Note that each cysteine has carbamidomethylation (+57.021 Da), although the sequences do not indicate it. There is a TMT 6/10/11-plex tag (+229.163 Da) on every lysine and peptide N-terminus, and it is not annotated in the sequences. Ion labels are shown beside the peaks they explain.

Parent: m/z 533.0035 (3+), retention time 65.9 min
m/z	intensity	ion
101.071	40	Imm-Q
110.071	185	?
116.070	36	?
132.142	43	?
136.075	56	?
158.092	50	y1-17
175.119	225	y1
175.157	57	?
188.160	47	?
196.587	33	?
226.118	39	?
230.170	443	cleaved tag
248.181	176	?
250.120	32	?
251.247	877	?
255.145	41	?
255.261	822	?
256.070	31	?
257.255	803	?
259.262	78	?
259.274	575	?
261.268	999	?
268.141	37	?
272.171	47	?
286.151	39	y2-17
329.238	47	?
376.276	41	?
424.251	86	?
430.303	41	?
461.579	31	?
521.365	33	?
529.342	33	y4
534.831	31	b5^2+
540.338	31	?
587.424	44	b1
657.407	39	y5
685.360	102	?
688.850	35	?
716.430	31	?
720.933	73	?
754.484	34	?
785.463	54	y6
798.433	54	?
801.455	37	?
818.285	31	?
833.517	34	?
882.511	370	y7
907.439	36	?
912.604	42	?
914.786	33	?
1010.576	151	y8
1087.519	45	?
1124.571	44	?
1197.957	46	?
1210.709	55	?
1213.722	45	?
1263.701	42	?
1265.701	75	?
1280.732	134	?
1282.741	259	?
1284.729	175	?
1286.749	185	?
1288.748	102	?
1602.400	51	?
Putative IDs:
  KQPQQLIQR (90%)
PTMs: only the fixed ones | Formula: C65[13C]8H127N19[15N]2O18 | Error: +0.6 ppm | Backbone bonds with an ion: 6 of 8 | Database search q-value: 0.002 | Neutral mass: 1595.989 Da | Order not fixed by the main ion series: L6-Q8

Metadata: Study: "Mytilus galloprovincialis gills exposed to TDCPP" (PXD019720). Source organism: Mytilus galloprovincialis. Conditions of this sample: run type: fraction series; material: gills; mixed conditions: control, solvent control (acetone) and TDCPP 10 µg/L at 7 and 28 days; extract: high pH reversed-phase peptide fraction; fraction: fraction 8. Proteolysis was carried out with trypsin. Instrument for these spectra: LTQ Orbitrap Elite.